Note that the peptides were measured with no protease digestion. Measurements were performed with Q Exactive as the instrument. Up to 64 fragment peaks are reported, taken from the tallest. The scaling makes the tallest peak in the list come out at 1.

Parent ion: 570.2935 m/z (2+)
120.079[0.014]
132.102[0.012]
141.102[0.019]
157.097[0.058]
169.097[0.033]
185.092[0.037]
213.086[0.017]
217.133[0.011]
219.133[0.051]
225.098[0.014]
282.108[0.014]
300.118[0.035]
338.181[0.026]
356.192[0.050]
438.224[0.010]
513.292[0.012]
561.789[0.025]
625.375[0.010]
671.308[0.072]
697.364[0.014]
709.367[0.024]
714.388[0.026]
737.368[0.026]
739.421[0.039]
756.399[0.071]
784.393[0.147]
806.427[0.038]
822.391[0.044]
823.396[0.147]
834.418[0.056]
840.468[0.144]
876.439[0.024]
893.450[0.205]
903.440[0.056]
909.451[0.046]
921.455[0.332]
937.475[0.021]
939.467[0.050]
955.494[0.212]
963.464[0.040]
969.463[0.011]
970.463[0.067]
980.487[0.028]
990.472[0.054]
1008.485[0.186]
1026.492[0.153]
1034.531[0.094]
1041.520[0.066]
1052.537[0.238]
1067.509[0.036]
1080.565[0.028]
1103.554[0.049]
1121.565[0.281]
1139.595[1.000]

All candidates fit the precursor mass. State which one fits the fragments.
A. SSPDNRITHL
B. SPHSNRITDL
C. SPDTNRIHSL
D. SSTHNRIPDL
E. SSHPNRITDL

Best fit: C
Count of matched b and y ions: 3 for A, 6 for B, 14 for C, 4 for D and 4 for E.

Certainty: 0.99
Annotation: b8 at 921.46 | y9 at 1052.54 | y8 at 955.49 | b9 at 1008.49 | b7 at 784.39 | y7 at 840.47 | y9-H2O at 1034.53 | b6 at 671.31 | a7 at 756.40 | a2 at 157.10 | b8-H2O at 903.44 | b9-H2O at 990.47 | y2 at 219.13 | y3 at 356.19 | y6 at 739.42 | b2 at 185.09 | b3 at 300.12 | a9 at 980.49 | y3-H2O at 338.18 | y8-H2O at 937.48 | internal-PD at 213.09 | b3-H2O at 282.11 | internal-HS at 225.10 | internal-PDTNRI at 697.36 | y1 at 132.10 | y5 at 625.38